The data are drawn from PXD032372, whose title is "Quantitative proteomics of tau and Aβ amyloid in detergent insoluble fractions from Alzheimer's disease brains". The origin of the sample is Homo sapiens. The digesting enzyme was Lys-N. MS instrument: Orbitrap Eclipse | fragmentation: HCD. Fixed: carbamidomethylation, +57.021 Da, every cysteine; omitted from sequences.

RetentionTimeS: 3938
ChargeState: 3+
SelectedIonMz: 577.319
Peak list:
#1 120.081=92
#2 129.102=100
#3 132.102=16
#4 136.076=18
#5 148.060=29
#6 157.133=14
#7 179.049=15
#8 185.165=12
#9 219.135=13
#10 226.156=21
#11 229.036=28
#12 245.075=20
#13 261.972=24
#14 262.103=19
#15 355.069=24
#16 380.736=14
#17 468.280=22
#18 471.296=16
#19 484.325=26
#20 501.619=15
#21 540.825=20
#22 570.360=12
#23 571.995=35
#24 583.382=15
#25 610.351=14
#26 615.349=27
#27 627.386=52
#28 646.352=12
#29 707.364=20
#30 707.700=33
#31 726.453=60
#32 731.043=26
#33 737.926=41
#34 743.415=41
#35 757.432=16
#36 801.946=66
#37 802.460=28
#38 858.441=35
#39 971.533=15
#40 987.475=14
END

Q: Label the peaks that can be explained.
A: b2-18^2+ 120.081 | y1 148.060 | y2-17 245.075 | y2 262.103 | internal PKEI 468.280 | b4 471.296 | b10^2+ 540.825 | b5 570.360 | b6-17 610.351 | internal PKEIF 615.349 | b6 627.386 | b7 726.453 | internal PKEIFQ 743.415 | y8-17 987.475

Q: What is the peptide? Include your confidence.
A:
* KQLTVGVPKEIFQNE (confidence 0.99)

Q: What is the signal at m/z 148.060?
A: You are looking at y1 at m/z 148.060, which corresponds to the last residue (E), charge 1+.

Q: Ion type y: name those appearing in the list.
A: y1 and y2.

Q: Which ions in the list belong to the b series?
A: b4, b5, b6, b7 and b10.

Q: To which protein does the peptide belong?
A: NAD(P) transhydrogenase, mitochondrial (NNT, Q13423), residues 55 to 69.